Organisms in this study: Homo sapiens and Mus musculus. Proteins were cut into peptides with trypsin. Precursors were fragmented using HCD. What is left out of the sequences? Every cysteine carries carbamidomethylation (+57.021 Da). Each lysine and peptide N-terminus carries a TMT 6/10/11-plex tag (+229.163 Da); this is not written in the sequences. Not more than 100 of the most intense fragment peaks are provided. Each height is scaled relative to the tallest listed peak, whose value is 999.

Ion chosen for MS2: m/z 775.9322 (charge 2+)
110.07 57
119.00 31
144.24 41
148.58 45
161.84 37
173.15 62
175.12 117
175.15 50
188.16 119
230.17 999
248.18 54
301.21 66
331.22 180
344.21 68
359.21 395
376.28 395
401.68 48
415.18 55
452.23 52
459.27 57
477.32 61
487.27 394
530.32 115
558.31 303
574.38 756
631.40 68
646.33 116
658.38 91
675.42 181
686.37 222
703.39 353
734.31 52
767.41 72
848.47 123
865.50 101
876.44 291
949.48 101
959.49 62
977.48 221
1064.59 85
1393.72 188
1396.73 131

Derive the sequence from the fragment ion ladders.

Taking the precursor at m/z 775.9322 with its charge of 2+, we get a neutral mass of 1549.850 Da.

y ions, from the C-terminus, starting at water plus a proton (19.018):
y1 376.28: +357.26 = K(+229.16)
y2 477.32: +101.04 = T
y3 574.38: +97.06 = P
y4 675.42: +101.04 = T
y5 865.50: +190.08 = W(+3.99)
y7 1064.59: +199.09 = a gap that fits A + Q (order open)
Last y -> MH+ (whole peptide): 486.27 = a gap that fits A + W, or E + Q, after taking off the terminal +229.16 (order open)

The b series is read from the N-terminus and starts from a proton (1.007):
b1 359.21: +358.20 = E with the terminal +229.16
b2 487.27: +128.06 = Q
b3 558.31: +71.04 = A
b4 686.37: +128.06 = Q
b5 876.44: +190.07 = W(+3.99)
b6 977.48: +101.04 = T
Beyond the last b ion, up to the whole peptide (MH+, less water): 555.37 = a stretch that the mass alone does not identify

The assignment is EQAQW(kyn)TPTK, and calculation gives its mass as 1549.851 Da.

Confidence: very likely, 90%
Ions assigned: 230.17 is whole tag; 331.22 is a1; 359.21 is b1; 376.28 is y1; 477.32 is y2; 487.27 is b2; 530.32 is a3; 558.31 is b3; 574.38 is y3; 675.42 is y4; 686.37 is b4; 767.41 is parent-NH3²⁺; 848.47 is y5-NH3; 865.50 is y5; 876.44 is b5; 977.48 is b6; 1064.59 is y7